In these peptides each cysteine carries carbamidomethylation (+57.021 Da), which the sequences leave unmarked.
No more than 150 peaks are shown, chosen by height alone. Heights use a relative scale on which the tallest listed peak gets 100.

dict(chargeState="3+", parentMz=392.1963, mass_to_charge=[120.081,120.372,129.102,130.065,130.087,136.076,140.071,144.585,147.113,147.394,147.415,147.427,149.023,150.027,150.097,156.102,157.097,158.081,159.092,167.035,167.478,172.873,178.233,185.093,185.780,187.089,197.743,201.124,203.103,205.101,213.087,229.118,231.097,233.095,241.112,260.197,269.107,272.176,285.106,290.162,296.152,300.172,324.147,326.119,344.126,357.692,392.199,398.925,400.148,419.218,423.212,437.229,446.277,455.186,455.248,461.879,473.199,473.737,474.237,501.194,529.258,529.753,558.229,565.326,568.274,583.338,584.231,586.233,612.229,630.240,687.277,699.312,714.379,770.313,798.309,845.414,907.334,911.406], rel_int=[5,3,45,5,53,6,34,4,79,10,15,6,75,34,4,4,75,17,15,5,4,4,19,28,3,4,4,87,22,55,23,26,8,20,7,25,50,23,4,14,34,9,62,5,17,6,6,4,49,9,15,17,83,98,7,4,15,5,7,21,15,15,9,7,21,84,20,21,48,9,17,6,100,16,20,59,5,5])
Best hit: VETMMHWLK
Match probability: 99%
Modified residues: none | Precursor mass error: -0.3 ppm | Explained intensity: 49% | Cleavages seen: 7 of 8 | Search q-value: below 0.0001 | Neutral mass: 1173.567 Da
Interpreted peaks:
m/z 129.10: y1-H2O
m/z 130.09: y1-NH3
m/z 147.11: y1
m/z 159.09: Imm-W
m/z 201.12: a2
m/z 229.12: b2
m/z 260.20: y2
m/z 357.69: y5++
m/z 392.20: precursor+++
m/z 400.15: MMH internal
m/z 423.21: y6++
m/z 437.23: HWL internal
m/z 446.28: y3
m/z 455.19: MHW internal
m/z 473.74: y7++
m/z 501.19: TMMH internal
m/z 529.26: y8-H2O++
m/z 565.33: y4-H2O
m/z 568.27: MHWL internal
m/z 583.34: y4
m/z 714.38: y5
m/z 845.41: y6

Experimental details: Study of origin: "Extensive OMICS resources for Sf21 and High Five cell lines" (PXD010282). The study covers Spodoptera frugiperda and Trichoplusia ni. Sample conditions: strain: High Five; material: cells; extract: tryptic peptides, high pH reversed-phase prefractionated; method: MaxQuant Andromeda peak list, HCD FTMS. Peptides were generated by digestion with trypsin. These are deconvoluted peaks, so an ion of higher charge, the precursor included, can appear at its 1+ m/z.